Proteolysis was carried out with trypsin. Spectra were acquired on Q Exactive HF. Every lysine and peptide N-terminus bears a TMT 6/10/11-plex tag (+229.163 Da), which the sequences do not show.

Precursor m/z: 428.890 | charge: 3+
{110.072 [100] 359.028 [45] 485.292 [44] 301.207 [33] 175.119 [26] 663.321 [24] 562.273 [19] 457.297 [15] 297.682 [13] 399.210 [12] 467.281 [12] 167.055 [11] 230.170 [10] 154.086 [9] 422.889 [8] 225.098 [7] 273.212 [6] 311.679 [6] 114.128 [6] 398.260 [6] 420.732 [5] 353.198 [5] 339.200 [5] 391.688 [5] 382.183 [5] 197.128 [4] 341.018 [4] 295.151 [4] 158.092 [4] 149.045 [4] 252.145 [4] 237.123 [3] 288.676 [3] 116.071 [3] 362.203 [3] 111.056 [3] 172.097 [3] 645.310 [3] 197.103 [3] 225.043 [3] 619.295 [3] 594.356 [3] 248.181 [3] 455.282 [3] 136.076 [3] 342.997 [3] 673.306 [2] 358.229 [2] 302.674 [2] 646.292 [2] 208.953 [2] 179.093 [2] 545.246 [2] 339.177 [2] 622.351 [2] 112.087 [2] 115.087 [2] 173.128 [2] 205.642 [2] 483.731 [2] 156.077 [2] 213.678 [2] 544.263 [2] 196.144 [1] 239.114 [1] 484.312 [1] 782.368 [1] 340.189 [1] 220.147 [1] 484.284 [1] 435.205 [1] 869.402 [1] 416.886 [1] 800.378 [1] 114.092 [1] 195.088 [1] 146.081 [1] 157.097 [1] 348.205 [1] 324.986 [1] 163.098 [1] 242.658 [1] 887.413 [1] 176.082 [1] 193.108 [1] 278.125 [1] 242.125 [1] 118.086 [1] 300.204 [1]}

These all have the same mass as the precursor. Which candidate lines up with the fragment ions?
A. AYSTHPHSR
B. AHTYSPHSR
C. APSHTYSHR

Choice C (APSHTYSHR). Matched b and y ions by option: 3 for A, 3 for B and 12 for C.

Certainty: 99%
Peak labels: 175.12 y1 +R; 399.21 y3 +SH; 562.27 y4 +Y; 663.32 y5 +T; 800.38 y6 +H; 887.41 y7 +S; 301.21 b1 +A; 398.26 b2 +P; 485.29 b3 +S; 622.35 b4 +H; 311.68 b4²⁺; 362.20 b5²⁺ +T; 158.09 y1-NH3; 295.15 y2-NH3; 382.18 y3-NH3; 544.26 y4-H2O; 545.25 y4-NH3; 645.31 y5-H2O; 646.29 y5-NH3; 782.37 y6-H2O; 391.69 y6-H2O²⁺; 869.40 y7-H2O; 435.21 y7-H2O²⁺; 483.73 y8-H2O²⁺; 467.28 b3-H2O; 302.67 b4-H2O²⁺; 353.20 b5-H2O²⁺; 273.21 a1; 457.30 a3; 594.36 a4; 422.89 prec-H2O³⁺; 197.10 SH-CO internal; 225.10 SH internal; 239.11 HT internal; 110.07 imm(H); 112.09 imm(R-NH3); 136.08 imm(Y); 230.17 intact tag